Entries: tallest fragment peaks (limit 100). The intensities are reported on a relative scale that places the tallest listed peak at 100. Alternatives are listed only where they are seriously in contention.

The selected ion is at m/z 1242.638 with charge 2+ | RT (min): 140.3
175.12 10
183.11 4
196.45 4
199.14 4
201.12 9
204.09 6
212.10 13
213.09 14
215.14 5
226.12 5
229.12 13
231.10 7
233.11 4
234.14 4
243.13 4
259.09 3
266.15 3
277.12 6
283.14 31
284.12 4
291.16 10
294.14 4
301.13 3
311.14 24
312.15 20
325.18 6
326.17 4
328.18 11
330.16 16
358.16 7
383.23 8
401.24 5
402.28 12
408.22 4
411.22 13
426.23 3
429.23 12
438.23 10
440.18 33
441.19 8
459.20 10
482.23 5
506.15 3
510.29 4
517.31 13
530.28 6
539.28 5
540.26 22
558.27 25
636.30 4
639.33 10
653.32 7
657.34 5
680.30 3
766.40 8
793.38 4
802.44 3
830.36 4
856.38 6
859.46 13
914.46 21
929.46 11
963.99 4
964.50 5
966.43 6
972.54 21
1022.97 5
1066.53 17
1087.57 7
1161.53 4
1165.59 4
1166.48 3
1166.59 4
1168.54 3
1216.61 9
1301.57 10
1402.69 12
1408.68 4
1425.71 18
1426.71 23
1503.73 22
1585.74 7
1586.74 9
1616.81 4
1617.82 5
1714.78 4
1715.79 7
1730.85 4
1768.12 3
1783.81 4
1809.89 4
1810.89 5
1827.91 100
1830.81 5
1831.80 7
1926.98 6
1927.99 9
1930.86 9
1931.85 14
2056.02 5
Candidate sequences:
1. ETVVEVPNITWEDIGGLDDVKR (99%)
PTMs: none; Formula: C109H174N28O38; Theoretical neutral mass: 2483.2544 Da; Backbone bonds with an ion: 17 of 21; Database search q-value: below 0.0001; Order not shown by the fragments: E1-T2, G16-D18, V20-K21
Interpreted peaks: [(1827.91, "y16"), (558.27, "b5"), (540.26, "b5-18"), (1503.73, "y13"), (914.46, "y16(2+)"), (972.54, "y9"), (312.15, "b3-18"), (330.16, "b3"), (213.09, "b2-18"), (517.31, "y4"), (229.12, "internal VE"), (859.46, "y8"), (212.10, "internal PN"), (411.22, "b4-18"), (429.23, "b4"), (1402.69, "y12"), (402.28, "y3"), (328.18, "internal VVE"), (175.12, "y1"), (639.33, "b6-18"), (1216.61, "y11"), (201.12, "internal TV"), (1927.99, "y17 isotope"), (231.10, "b2"), (1087.57, "y10"), (358.16, "internal EDI"), (530.28, "a5"), (325.18, "internal PNI"), (1926.98, "y17"), (1810.89, "y16-17"), (657.34, "b6"), (2056.02, "y18"), (964.50, "b9-17"), (1617.82, "y14 isotope"), (215.14, "internal IT"), (401.24, "a4"), (1616.81, "y14"), (326.17, "internal EVP"), (1809.89, "y16-18"), (183.11, "internal TV-18"), (1730.85, "y15"), (199.14, "internal VV"), (963.99, "y17(2+)"), (802.44, "y7"), (426.23, "internal PNIT")]
Another precursor seems to contribute: YFEITDEC[Carbamidomethyl]PYVHYLNTFGSK (2+, m/z 1242.07): y2 234.14, y3 291.16, b2 311.14, y4 438.23, b3 440.18, y5 539.28, y6 653.32, y7 766.40, y8 929.46, y9 1066.53, y10 1165.59, y12 1425.71, y13 1585.74, y14 1714.78, y16 1930.86

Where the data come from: Sample organism: Sparus aurata. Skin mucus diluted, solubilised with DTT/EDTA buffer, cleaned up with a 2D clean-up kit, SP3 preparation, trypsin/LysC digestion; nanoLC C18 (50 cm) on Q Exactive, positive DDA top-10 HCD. Digestion of the proteins employed trypsin. Mass spectrometer used: Q Exactive.